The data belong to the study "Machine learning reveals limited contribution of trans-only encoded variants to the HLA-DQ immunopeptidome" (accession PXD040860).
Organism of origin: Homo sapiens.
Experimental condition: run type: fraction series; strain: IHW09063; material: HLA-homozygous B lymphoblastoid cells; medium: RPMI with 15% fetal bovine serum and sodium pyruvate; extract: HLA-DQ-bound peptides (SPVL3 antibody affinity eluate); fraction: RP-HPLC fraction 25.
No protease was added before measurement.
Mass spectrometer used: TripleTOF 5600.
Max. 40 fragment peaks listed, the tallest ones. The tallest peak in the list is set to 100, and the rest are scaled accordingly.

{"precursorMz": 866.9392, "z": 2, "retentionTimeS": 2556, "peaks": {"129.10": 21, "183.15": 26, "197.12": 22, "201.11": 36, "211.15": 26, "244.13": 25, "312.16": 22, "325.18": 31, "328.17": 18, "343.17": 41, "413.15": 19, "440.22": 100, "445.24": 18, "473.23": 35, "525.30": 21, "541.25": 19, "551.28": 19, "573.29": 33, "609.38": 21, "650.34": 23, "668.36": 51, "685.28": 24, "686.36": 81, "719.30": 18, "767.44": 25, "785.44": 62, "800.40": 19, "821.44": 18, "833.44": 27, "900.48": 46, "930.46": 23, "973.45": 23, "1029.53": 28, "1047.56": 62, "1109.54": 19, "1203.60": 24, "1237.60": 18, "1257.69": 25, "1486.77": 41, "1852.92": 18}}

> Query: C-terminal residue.
It is aspartate (D).

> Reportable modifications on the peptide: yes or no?
The answer is no.

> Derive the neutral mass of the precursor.
1731.864 Da, which is the difference m/z − 1.00728 multiplied by 2.

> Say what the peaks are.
{"b2": 244.13, "b5": 573.29, "b6": 686.36, "b7": 785.44, "b8": 900.48, "b9": 1047.56, "b11": 1257.69, "b13": 1486.77, "b14^2": 800.40, "b6-H2O": 668.36, "b7-H2O": 767.44, "b9-H2O": 1029.53, "internal-PI-CO": 183.15, "internal-PI": 211.15, "internal-IND": 343.17, "internal-PIND": 440.22}

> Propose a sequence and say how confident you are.
#1 DKLDTLVDFPINDLD (confident, 99%)

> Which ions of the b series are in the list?
b2, b5, b6, b7, b8, b9, b11, b13 and b14.

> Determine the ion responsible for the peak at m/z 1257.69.
What appears at m/z 1257.69 is b11, namely the first 11 residues (DKLDTLVDFPI), charge 1+.

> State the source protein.
Ubiquitin carboxyl-terminal hydrolase 15 (USP15, Q9Y4E8), residues 846 to 860.